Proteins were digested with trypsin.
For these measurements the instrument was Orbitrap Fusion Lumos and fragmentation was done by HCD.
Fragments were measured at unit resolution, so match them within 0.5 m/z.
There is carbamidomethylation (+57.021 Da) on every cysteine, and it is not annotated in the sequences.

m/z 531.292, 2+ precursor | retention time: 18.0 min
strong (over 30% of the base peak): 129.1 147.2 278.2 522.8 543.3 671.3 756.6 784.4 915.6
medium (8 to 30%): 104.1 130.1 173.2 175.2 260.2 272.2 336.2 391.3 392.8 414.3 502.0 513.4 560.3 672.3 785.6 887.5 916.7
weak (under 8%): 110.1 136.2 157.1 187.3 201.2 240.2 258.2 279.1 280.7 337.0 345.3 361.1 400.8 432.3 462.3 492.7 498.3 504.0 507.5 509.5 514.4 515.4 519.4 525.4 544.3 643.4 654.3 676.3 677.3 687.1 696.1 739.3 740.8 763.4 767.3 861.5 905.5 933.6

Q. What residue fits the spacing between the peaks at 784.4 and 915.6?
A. The spacing comes out at 131.2. That corresponds to methionine (M), residue mass 131.0.

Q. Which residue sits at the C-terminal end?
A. It is lysine (K).

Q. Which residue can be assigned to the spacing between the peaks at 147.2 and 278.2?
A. Delta = 131.0; match: methionine (M) (residue mass 131.0).

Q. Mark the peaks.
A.
M immonium	104.1
a1	129.1
y1	147.2
y2-H2O or y4^2	260.2
b5^2	272.2
y2	278.2
b6^2	336.2
y3	391.3
b7^2	392.8
b4	414.3
y4	519.4
b5-H2O	525.4
b5	543.3
b5+i	544.3
a6	643.4
b6-NH3	654.3
b6	671.3
b6+i	672.3
b7	784.4
y8-H2O or a8	887.5
y8	905.5
b8	915.6
b8+i	916.7

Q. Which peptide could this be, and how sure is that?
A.
* RGSLEQIMK - firm